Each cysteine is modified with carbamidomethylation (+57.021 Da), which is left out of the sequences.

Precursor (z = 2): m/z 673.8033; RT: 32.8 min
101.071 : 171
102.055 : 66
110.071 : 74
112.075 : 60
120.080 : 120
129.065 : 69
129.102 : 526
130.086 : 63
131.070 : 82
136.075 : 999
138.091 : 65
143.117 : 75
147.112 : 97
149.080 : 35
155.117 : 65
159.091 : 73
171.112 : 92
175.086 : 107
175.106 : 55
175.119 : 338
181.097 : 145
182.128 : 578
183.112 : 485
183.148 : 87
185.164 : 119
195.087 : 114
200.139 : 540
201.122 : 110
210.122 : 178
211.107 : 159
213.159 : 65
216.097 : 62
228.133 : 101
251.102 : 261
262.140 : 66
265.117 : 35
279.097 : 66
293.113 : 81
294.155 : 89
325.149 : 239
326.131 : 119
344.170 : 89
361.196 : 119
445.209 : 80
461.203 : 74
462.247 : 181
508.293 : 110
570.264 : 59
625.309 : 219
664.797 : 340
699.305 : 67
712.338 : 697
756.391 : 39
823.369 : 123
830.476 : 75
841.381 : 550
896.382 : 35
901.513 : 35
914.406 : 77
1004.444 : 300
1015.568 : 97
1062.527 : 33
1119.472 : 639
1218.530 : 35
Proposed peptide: QVDYESYTWR, probability 99%
Mods: none | Error: -1.4 ppm | Matched intensity: 61% | Source protein: Elongation factor 1-gamma (EEF1G, P26641) | Species: Homo sapiens | Observed mass: 1345.592 Da | Residues the ladder does not order: none
What each peak is: a1 at 101.071; imm(E) at 102.055; imm(Y) at 136.075; imm(W) at 159.091; y1 at 175.119; a2 at 200.139; b2-H2O at 210.122; b2-NH3 at 211.107; b2 at 228.133; internal SY at 251.102; internal YT at 265.117; internal DY at 279.097; internal YE at 293.113; b3-H2O at 325.149; b3-NH3 at 326.131; y2-NH3 at 344.170; y2 at 361.196; y3 at 462.247; y4 at 625.309; precursor-H2O^2 at 664.797; y5 at 712.338; y6-H2O at 823.369; y6 at 841.381; y7 at 1004.444; y8 at 1119.472; y9 at 1218.530

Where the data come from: Source organism: Homo sapiens. Conditions of this sample: run type: fraction series; strain: HCCLM3; material: cells; health: hepatocellular carcinoma; method: Q Exactive, data-dependent LC-MS/MS. The fragments were produced by HCD.